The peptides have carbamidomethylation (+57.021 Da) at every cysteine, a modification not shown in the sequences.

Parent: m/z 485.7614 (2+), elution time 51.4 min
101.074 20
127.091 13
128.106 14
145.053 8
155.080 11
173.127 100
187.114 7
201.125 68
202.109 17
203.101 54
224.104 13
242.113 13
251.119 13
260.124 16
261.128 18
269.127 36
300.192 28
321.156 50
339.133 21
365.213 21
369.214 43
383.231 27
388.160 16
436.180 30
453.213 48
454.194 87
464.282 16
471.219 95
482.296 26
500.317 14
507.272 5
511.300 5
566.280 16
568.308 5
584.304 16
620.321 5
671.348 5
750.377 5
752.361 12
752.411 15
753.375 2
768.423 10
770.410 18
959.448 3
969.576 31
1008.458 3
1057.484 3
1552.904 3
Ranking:
1. TVVSIPNGPS, probability 99%
Mods: none
Mass error: -5.0 ppm
Cleavages seen: 6 of 9
Precursor neutral mass: 969.508 Da
Ion assignments:
155.080,internal GP
173.127,a2
201.125,b2
203.101,y2
242.113,y3-H2O
260.124,y3
269.127,internal PNG
300.192,b3
369.214,b4-H2O
453.213,y5-H2O
454.194,y5-NH3
471.219,y5
482.296,b5-H2O
500.317,b5
584.304,y6
671.348,y7
753.375,y8-NH3
768.423,b8
770.410,y8

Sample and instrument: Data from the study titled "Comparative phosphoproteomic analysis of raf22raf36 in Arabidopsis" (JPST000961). Sample organism: Arabidopsis thaliana. For digestion, trypsin was used. The mass spectrometer used for acquisition was TripleTOF 5600.